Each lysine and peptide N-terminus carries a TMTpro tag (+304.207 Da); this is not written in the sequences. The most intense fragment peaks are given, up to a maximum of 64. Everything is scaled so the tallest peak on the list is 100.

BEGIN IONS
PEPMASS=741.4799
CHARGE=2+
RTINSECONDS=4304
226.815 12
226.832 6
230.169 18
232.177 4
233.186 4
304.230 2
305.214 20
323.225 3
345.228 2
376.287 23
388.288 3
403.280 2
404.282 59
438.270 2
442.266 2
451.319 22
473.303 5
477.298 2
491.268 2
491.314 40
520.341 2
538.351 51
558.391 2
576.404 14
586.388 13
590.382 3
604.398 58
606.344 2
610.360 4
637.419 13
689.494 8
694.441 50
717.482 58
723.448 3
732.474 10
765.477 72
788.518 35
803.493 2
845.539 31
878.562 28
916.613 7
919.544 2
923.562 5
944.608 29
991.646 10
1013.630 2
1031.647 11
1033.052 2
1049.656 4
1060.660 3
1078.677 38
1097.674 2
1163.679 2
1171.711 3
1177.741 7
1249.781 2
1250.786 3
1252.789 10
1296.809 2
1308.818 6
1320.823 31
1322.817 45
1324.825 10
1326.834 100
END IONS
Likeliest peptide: VSLIAGVSK, probability 99%
PTMs: only the fixed ones
Monoisotopic mass: 1480.9474 Da
Mass error: -1.5 ppm
Explained intensity: 69%
Backbone bonds with an ion: 8 of 8
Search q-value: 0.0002
Identified fragments: 305.21 (intact tag), 376.29 (a(1)), 404.28 (b(1)), 451.32 (y(1)), 473.30 (b(2)-18), 491.31 (b(2)), 520.34 (y(2)-18), 538.35 (y(2)), 576.40 (a(3)), 586.39 (b(3)-18), 604.40 (b(3)), 637.42 (y(3)), 694.44 (y(4)), 717.48 (b(4)), 732.47 (prec-18^2+), 765.48 (y(5)), 788.52 (b(5)), 845.54 (b(6)), 878.56 (y(6)), 916.61 (a(7)), 944.61 (b(7)), 991.65 (y(7)), 1013.63 (b(8)-18), 1031.65 (b(8)), 1060.66 (y(8)-18), 1078.68 (y(8))

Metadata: Digest: trypsin. The peptides were measured on Orbitrap Fusion Lumos.